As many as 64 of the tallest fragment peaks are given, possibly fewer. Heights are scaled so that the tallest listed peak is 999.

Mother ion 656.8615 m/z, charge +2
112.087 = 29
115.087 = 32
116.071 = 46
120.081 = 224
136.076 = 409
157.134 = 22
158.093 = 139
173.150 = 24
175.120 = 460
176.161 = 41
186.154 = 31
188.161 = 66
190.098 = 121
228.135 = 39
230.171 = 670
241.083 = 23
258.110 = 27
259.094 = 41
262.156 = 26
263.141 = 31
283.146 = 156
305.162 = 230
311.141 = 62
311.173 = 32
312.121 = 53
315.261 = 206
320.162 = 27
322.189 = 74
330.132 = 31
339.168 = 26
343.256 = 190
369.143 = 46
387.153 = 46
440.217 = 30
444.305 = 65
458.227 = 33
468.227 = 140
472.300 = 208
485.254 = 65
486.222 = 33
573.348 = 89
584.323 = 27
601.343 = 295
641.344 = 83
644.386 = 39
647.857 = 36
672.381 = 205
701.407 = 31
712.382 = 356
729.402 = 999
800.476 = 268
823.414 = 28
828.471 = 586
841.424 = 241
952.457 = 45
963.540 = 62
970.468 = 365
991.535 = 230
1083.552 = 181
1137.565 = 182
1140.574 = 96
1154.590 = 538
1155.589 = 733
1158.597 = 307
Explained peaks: 175.120 -> y1 +R; 322.189 -> y2 +F; 485.254 -> y3 +Y; 584.323 -> y4 +V; 641.344 -> y5 +G; 712.382 -> y6 +A; 841.424 -> y7 +E; 970.468 -> y8 +E; 343.256 -> b1 +(+229.16)-I; 472.300 -> b2 +E; 601.343 -> b3 +E; 672.381 -> b4 +A; 729.402 -> b5 +G; 828.471 -> b6 +V; 991.535 -> b7 +Y; 158.093 -> y1-17; 305.162 -> y2-17; 468.227 -> y3-17; 823.414 -> y7-18; 952.457 -> y8-18; 315.261 -> a1; 444.305 -> a2; 573.348 -> a3; 644.386 -> a4; 701.407 -> a5; 800.476 -> a6; 963.540 -> a7; 647.857 -> precursor-18^2+; 228.135 -> internal AGV; 241.083 -> internal EE-18; 258.110 -> internal EAG; 259.094 -> internal EE; 263.141 -> internal VY; 283.146 -> internal YF-28; 311.141 -> internal YF; 312.121 -> internal EEA-18; 320.162 -> internal GVY; 330.132 -> internal EEA; 387.153 -> internal EEAG; 112.087 -> imm R-17; 120.081 -> imm F; 136.076 -> imm Y; 230.171 -> intact tag
Potential peptides:
1. (+229.16)-IEEAGVYFR (0.99)
PTMs: a TMT 6/10/11-plex tag on the N-terminus | Chemical formula: C58[13C]4H94N13[15N]O17 | Theoretical neutral mass: 1311.7026 Da | Precursor mass error: +4.5 ppm | From protein: UDP-N-acetylglucosamine 1-carboxyvinyltransferase (murA, B8FZ31) | Position in protein: 266-274 | Species: Desulfitobacterium hafniense | Observed mass: 1311.708 Da

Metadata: Sample: Desulfitobacterium hafniense DCB-2. Protein cleavage by trypsin. Mass spectrometer Orbitrap Fusion Lumos, fragmentation HCD.